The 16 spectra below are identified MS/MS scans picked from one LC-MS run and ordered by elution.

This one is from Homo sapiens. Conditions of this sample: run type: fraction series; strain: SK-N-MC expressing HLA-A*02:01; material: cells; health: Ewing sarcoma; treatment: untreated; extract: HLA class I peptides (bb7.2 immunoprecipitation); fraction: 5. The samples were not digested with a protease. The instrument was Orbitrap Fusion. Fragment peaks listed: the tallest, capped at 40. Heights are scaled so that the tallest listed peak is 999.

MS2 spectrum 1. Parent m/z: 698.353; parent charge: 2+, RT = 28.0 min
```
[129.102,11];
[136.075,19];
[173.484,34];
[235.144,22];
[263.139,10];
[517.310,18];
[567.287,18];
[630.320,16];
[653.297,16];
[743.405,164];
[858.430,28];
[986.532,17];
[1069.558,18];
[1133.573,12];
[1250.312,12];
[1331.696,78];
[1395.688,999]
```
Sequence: YVM[+15.9949]KDPETRQL
Conf.: 99%
Alternatives: none in contention
Mods: oxidation on M3 | Calculated mass: 1394.6864 Da | Backbone bonds with an ion: 5 of 10 | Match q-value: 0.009 | Measured neutral mass: 1394.691 Da | Order taken from the database: Y1-V2, P6-E7, T8-L11
Labelled peaks: 136.075 = imm. Y | 235.144 = a2 | 263.139 = b2 | 517.310 = y4 | 567.287 = y9^2 | 653.297 = b5 | 743.405 = y6 | 858.430 = y7 | 986.532 = y8 | 1069.558 = y9-CH4SO | 1133.573 = y9 | 1395.688 = precursor

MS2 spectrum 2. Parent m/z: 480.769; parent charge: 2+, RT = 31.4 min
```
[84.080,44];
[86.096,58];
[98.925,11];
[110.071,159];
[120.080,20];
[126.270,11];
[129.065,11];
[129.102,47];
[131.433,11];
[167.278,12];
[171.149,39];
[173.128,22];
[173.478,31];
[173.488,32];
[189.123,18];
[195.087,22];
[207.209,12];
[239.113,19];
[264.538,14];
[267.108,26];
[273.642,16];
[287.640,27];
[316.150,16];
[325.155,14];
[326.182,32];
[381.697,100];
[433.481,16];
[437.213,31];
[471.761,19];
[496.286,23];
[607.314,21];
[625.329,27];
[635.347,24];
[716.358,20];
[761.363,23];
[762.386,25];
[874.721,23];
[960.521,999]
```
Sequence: VVHEIGHGI
Conf.: 99%
Alternatives: none in contention
Mods: none | Calculated mass: 959.5189 Da | Backbone bonds with an ion: 5 of 8 | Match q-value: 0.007 | Measured neutral mass: 959.523 Da | Order taken from the database: I5-G6, G8-I9
Labelled peaks: 86.096 = imm. L/I | 110.071 = imm. H | 171.149 = a2 | 189.123 = y2 | 326.182 = y3 | 381.697 = y7^2 | 437.213 = int HEIG | 471.761 = precursor-H2O^2 | 496.286 = y5 | 607.314 = y6-H2O | 625.329 = y6 | 635.347 = b6 | 762.386 = y7 | 960.521 = precursor

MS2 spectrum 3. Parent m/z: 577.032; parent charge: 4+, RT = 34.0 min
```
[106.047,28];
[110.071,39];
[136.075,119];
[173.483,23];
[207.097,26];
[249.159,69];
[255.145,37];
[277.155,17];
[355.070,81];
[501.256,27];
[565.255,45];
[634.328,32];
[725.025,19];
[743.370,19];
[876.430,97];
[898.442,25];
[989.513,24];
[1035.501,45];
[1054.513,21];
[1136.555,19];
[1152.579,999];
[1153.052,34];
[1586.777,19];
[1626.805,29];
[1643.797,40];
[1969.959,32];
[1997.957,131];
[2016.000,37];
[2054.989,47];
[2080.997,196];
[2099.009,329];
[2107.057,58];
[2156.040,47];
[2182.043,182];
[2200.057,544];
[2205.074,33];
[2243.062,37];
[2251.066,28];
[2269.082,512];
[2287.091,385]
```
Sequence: RM[+15.9949]FGGPGTASRPSSSRSYVTTS
Conf.: 90%
Alternatives: none in contention
Mods: oxidation on M2 | Calculated mass: 2304.0917 Da | Backbone bonds with an ion: 7 of 21 | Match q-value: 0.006 | Measured neutral mass: 2304.099 Da | Order taken from the database: R1-G5, A9-V19
Labelled peaks: 136.075 = imm. Y | 207.097 = y2 | 501.256 = b5-CH4SO | 565.255 = b5 | 743.370 = y14^2 | 1153.052 = precursor^2 | 1586.777 = y15 | 1643.797 = y16 | 1969.959 = a19 | 1997.957 = b19 | 2080.997 = b20-H2O | 2099.009 = b20 | 2182.043 = b21-H2O | 2200.057 = b21
Likely interfering peptide: YLNQHIEHV, 2+, precursor 576.79. Ions: 255.145 = y2 | 277.155 = b2 | 634.328 = y5 | 876.430 = y7 | 898.442 = b7 | 989.513 = y8 | 1035.501 = b8

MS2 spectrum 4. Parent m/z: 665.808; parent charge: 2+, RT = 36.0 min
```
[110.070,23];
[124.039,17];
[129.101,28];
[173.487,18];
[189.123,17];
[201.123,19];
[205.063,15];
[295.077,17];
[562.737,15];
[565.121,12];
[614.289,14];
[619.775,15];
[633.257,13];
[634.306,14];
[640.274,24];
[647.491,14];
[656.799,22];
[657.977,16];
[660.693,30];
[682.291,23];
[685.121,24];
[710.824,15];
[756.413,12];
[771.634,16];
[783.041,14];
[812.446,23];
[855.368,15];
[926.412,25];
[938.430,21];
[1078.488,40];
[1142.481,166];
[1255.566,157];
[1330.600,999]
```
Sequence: GM[+15.9949]ANLHGASATDLG
Conf.: 90%
Alternatives: none in contention
Mods: oxidation on M2 | Calculated mass: 1329.5983 Da | Backbone bonds with an ion: 6 of 13 | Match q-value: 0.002 | Measured neutral mass: 1329.601 Da | Order taken from the database: G1-M2, A3-G7, A8-S9, T11-D12
Labelled peaks: 110.070 = imm. H | 189.123 = y2 | 205.063 = b2 | 562.737 = b12-H2O^2 | 619.775 = b13-NH3^2 | 634.306 = y7 | 656.799 = precursor-H2O^2 | 855.368 = b9 | 926.412 = b10 | 1078.488 = b12-CH4SO | 1142.481 = b12 | 1255.566 = b13 | 1330.600 = precursor

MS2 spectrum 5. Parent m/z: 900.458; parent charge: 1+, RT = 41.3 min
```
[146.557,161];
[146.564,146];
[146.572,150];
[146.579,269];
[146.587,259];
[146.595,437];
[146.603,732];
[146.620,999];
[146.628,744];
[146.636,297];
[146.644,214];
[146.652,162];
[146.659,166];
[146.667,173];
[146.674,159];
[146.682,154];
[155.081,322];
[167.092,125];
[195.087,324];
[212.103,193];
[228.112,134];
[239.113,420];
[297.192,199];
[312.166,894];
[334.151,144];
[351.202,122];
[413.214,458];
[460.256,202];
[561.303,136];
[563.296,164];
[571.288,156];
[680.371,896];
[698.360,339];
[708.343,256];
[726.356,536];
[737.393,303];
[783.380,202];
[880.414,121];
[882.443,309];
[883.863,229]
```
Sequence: YGPGLTHGV
Conf.: 99%
Alternatives: none in contention
Mods: none | Calculated mass: 899.4501 Da | Backbone bonds with an ion: 6 of 8 | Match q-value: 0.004 | Measured neutral mass: 899.451 Da | Order taken from the database: P3-L5
Labelled peaks: 212.103 = int GPG | 312.166 = y3 | 413.214 = y4 | 563.296 = int PGLTHG | 571.288 = b6-H2O | 680.371 = y7 | 698.360 = a7 | 708.343 = b7-H2O | 726.356 = b7 | 737.393 = y8 | 783.380 = b8 | 882.443 = precursor-H2O

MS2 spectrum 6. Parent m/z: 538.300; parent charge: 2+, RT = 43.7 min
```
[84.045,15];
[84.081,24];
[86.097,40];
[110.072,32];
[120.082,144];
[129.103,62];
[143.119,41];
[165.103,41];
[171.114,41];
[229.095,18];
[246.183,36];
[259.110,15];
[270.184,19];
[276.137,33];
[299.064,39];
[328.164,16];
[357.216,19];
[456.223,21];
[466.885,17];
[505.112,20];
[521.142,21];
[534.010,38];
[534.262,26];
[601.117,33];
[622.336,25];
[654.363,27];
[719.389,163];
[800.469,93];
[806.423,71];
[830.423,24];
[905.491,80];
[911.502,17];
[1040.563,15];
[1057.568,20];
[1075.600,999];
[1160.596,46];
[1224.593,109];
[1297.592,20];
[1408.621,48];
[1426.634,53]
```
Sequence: AVVSPPALHNA
Conf.: 90%
Alternatives: none in contention
Mods: none | Calculated mass: 1074.5822 Da | Backbone bonds with an ion: 4 of 10 | Measured neutral mass: 1074.585 Da | Order taken from the database: A1-V2, P6-A11
Labelled peaks: 86.097 = imm. L/I | 110.072 = imm. H | 143.119 = a2 | 171.114 = b2 | 270.184 = b3 | 357.216 = b4 | 622.336 = y6 | 719.389 = y7 | 806.423 = y8 | 905.491 = y9 | 1075.600 = precursor

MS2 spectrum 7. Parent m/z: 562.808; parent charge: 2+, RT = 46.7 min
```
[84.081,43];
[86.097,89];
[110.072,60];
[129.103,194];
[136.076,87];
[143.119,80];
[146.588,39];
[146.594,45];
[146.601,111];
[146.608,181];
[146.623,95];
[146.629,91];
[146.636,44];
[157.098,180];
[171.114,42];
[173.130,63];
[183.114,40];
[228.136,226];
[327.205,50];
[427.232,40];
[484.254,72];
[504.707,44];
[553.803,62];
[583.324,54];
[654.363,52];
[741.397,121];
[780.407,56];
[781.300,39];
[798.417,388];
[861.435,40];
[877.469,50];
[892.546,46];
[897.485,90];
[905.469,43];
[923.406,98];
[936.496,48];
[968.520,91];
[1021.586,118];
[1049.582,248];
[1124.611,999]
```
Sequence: GVAVGSAVGHTLG
Conf.: 99%
Alternatives: none in contention
Mods: none | Calculated mass: 1123.5986 Da | Backbone bonds with an ion: 10 of 12 | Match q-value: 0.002 | Measured neutral mass: 1123.601 Da | Order taken from the database: G1-V2, H10-T11
Labelled peaks: 86.097 = imm. L/I | 110.072 = imm. H | 129.103 = a2 | 157.098 = b2 | 171.114 = y2-H2O | 228.136 = b3 | 327.205 = b4 | 427.232 = y4 | 484.254 = y5 | 553.803 = precursor-H2O^2 | 583.324 = y6 | 654.363 = y7 | 741.397 = y8 | 780.407 = y9-H2O | 798.417 = y9 | 897.485 = y10 | 936.496 = b11 | 968.520 = y11 | 1021.586 = a12 | 1049.582 = b12 | 1124.611 = precursor

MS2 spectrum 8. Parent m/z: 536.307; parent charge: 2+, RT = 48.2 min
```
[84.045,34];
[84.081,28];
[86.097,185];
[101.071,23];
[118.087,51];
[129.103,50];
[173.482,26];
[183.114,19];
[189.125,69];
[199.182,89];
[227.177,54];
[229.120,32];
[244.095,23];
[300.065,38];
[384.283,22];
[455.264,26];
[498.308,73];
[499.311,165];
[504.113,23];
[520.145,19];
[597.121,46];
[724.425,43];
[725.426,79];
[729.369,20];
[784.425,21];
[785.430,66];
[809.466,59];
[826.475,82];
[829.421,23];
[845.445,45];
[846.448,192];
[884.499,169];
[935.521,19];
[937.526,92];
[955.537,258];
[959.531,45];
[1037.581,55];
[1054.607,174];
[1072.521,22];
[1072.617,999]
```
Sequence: LLDKDQAVAV
Conf.: 90%
Alternatives: none in contention
Mods: none | Calculated mass: 1070.5972 Da | Backbone bonds with an ion: 4 of 9 | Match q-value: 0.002 | Measured neutral mass: 1070.599 Da | Order taken from the database: D3-A7
Labelled peaks: 84.045 = imm. Q-NH3 | 84.081 = imm. K-NH3 | 86.097 = imm. L/I | 101.071 = imm. Q | 118.087 = y1 | 189.125 = y2 | 199.182 = a2 | 227.177 = b2 | 784.425 = b7 | 845.445 = y8

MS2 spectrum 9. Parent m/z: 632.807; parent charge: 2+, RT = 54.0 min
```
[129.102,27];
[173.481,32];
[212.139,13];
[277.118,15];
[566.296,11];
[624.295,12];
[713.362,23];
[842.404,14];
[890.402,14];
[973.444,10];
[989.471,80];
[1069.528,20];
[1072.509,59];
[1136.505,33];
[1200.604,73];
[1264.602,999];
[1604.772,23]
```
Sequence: KM[+15.9949]FEFYERV
Conf.: 90%
Alternatives: none in contention
Mods: oxidation on M2 | Calculated mass: 1263.5958 Da | Backbone bonds with an ion: 5 of 8 | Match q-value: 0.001 | Measured neutral mass: 1263.599 Da | Order taken from the database: Y6-V9
Labelled peaks: 212.139 = b2-CH4SO | 566.296 = y4 | 624.295 = precursor-NH3^2 | 713.362 = y5 | 842.404 = y6 | 989.471 = y7 | 1072.509 = y8-CH4SO | 1136.505 = y8 | 1264.602 = precursor

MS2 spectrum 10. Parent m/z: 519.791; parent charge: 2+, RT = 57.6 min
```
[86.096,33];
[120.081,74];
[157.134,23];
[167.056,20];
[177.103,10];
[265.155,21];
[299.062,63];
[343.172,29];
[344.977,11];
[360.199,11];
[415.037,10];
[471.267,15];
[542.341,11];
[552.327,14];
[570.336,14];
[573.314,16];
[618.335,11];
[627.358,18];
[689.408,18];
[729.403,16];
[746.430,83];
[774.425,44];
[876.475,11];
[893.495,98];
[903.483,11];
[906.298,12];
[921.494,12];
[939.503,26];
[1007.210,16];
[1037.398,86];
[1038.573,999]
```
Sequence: RADKVGFFV
Conf.: 90%
Alternatives: none in contention
Mods: none | Calculated mass: 1037.5658 Da | Backbone bonds with an ion: 6 of 8 | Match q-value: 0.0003 | Measured neutral mass: 1037.567 Da | Order taken from the database: R1-D3
Labelled peaks: 120.081 = imm. F | 265.155 = y2 | 343.172 = b3 | 471.267 = b4 | 542.341 = a5 | 552.327 = b5-H2O | 570.336 = b5 | 627.358 = b6 | 746.430 = a7 | 774.425 = b7 | 893.495 = a8 | 903.483 = b8-H2O | 921.494 = b8 | 1038.573 = precursor

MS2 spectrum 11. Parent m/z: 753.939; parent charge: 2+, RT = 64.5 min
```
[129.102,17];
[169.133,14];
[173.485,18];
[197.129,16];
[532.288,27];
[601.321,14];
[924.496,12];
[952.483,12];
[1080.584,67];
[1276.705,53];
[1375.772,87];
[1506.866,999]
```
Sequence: RLFDEKYKPVVL
Conf.: 90%
Alternatives: none in contention
Mods: none | Calculated mass: 1505.8606 Da | Backbone bonds with an ion: 5 of 11 | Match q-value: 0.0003 | Measured neutral mass: 1505.863 Da | Order taken from the database: R1-D4, E5-Y7, P9-V10
Labelled peaks: 532.288 = b4 | 924.496 = a7 | 952.483 = b7 | 1080.584 = b8 | 1276.705 = b10 | 1375.772 = b11 | 1506.866 = precursor

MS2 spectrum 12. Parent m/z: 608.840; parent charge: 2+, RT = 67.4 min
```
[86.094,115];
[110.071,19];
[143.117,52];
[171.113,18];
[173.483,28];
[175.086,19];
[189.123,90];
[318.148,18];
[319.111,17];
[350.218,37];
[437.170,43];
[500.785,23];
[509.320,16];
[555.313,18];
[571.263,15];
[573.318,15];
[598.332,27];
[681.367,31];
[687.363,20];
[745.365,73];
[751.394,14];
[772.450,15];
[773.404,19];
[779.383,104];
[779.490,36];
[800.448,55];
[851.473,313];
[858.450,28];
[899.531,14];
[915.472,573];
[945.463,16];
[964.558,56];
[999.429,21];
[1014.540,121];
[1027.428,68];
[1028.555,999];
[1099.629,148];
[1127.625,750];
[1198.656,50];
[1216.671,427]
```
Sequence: GIM[+15.9949]VRNIDLVA
Conf.: 99%
Alternatives: none in contention
Mods: oxidation on M3 | Calculated mass: 1215.6645 Da | Backbone bonds with an ion: 8 of 10 | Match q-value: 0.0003 | Measured neutral mass: 1215.665 Da | Order taken from the database: G1-I2, V4-R5
Labelled peaks: 86.094 = imm. L/I | 143.117 = a2 | 171.113 = b2 | 189.123 = y2 | 318.148 = b3 | 509.320 = b5-CH4SO | 555.313 = b5-H2O | 573.318 = b5 | 687.363 = b6 | 772.450 = a7 | 800.448 = b7 | 851.473 = b8-CH4SO | 899.531 = y8 | 915.472 = b8 | 964.558 = b9-CH4SO | 1028.555 = b9 | 1099.629 = a10 | 1127.625 = b10 | 1216.671 = precursor

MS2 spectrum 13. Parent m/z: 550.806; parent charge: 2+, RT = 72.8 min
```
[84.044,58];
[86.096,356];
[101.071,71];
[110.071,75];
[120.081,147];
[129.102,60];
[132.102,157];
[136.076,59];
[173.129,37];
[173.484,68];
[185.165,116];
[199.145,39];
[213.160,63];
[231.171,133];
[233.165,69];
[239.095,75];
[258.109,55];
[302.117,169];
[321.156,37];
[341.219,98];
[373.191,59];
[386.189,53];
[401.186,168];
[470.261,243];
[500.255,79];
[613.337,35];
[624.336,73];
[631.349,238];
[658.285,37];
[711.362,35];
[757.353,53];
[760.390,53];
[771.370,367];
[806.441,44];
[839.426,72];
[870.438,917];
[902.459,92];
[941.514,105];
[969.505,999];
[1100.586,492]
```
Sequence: VIQEPGM[+15.9949]VVL
Conf.: 99%
Alternatives: none in contention
Mods: oxidation on M7 | Calculated mass: 1099.5947 Da | Backbone bonds with an ion: 7 of 9 | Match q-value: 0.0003 | Measured neutral mass: 1099.597 Da | Order taken from the database: V1-I2, P5-G6
Labelled peaks: 84.044 = imm. E-H2O | 86.096 = imm. L/I | 101.071 = imm. Q | 132.102 = y1 | 185.165 = a2 | 199.145 = int VV | 213.160 = b2 | 231.171 = y2 | 258.109 = int QE | 302.117 = int PGM[+15.9949] | 341.219 = b3 | 401.186 = int PGM[+15.9949]V | 470.261 = b4 | 500.255 = int PGM[+15.9949]VV | 624.336 = b6 | 631.349 = y6 | 760.390 = y7 | 771.370 = b7 | 806.441 = b8-CH4SO | 870.438 = b8 | 941.514 = a9 | 969.505 = b9

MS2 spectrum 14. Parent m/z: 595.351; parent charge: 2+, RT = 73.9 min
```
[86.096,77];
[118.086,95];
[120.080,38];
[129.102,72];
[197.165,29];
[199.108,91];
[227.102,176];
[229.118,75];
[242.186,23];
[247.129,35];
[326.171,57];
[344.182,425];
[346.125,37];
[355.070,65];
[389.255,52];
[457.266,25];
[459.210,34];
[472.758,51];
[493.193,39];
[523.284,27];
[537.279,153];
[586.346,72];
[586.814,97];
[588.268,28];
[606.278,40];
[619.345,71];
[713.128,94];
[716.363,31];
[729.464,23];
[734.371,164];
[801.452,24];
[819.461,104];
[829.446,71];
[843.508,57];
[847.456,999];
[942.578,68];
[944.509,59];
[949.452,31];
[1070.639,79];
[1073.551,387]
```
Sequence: KLFIGGLNVQT
Conf.: 90%
Alternatives: none in contention
Mods: none | Calculated mass: 1188.6867 Da | Backbone bonds with an ion: 6 of 10 | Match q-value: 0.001 | Measured neutral mass: 1188.687 Da | Order taken from the database: K1-L2, I4-L7
Labelled peaks: 86.096 = imm. L/I | 120.080 = imm. F | 242.186 = b2 | 389.255 = b3 | 586.346 = precursor-H2O^2 | 729.464 = b7 | 801.452 = y8 | 843.508 = b8 | 942.578 = b9 | 1070.639 = b10
Likely interfering peptide: KIFTEDLPEV, 2+, precursor 595.82. Ions: 118.086 = y1 | 247.129 = y2 | 344.182 = y3 | 457.266 = y4 | 619.345 = b5 | 734.371 = b6 | 847.456 = b7 | 944.509 = b8 | 949.452 = y8 | 1073.551 = b9

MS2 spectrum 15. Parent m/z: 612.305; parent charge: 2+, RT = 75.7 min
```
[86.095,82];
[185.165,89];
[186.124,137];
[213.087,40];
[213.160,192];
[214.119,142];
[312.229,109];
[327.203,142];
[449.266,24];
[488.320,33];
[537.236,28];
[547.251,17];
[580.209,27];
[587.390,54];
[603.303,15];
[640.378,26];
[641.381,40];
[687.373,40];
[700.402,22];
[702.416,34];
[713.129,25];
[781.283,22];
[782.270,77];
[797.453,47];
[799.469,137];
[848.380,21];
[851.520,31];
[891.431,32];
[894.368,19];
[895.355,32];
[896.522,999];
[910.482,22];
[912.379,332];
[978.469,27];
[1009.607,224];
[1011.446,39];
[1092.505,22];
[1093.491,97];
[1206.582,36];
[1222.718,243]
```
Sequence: VLVPDYGM[+15.9949]SNL
Conf.: 99%
Alternatives: none in contention
Mods: oxidation on M8 | Calculated mass: 1222.5904 Da | Backbone bonds with an ion: 6 of 10 | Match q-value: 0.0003 | Measured neutral mass: 1222.595 Da | Order taken from the database: V1-L2, P4-Y6, G7-M8
Labelled peaks: 86.095 = imm. L/I | 185.165 = a2 | 213.160 = b2 | 312.229 = b3 | 537.236 = y5 | 580.209 = int PDYGM[+15.9949] | 603.303 = precursor-H2O^2 | 687.373 = b6 | 848.380 = y8-CH4SO | 891.431 = b8 | 894.368 = y8-H2O | 895.355 = y8-NH3 | 912.379 = y8 | 978.469 = b9 | 1011.446 = y9 | 1092.505 = b10
Likely interfering peptide: NVLPPDVLTRV, 2+, precursor 611.86. Ions: 214.119 = b2 | 327.203 = b3 | 488.320 = y4 | 587.390 = y5 | 702.416 = y6 | 799.469 = y7 | 896.522 = y8 | 1009.607 = y9

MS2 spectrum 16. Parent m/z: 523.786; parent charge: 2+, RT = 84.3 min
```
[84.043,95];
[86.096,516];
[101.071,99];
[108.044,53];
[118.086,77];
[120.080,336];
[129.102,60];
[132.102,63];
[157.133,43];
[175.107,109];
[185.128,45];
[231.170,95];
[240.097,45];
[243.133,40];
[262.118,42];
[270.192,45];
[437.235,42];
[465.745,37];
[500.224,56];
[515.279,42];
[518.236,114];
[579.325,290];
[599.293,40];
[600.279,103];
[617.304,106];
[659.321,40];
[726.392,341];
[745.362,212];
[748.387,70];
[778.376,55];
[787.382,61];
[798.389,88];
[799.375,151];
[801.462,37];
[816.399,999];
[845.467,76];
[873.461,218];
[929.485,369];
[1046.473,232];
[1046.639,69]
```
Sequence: QQFNVQALV
Conf.: 99%
Alternatives: none in contention
Mods: none | Calculated mass: 1045.5556 Da | Backbone bonds with an ion: 5 of 8 | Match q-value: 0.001 | Measured neutral mass: 1045.557 Da | Order taken from the database: Q1-N4
Labelled peaks: 86.096 = imm. L/I | 101.071 = a1 | 118.086 = y1 | 120.080 = imm. F | 157.133 = int AL-CO | 185.128 = int AL | 231.170 = y2 | 240.097 = b2-NH3 | 262.118 = int FN | 500.224 = b4-H2O | 518.236 = b4 | 599.293 = b5-H2O | 600.279 = b5-NH3 | 617.304 = b5 | 745.362 = b6 | 798.389 = b7-H2O | 799.375 = b7-NH3 | 816.399 = b7 | 929.485 = b8
Likely interfering peptide: RLPPDFFGV, 2+, precursor 524.29. Ions: 175.107 = y2 | 270.192 = b2 | 579.325 = b5 | 726.392 = b6 | 778.376 = y7 | 873.461 = b7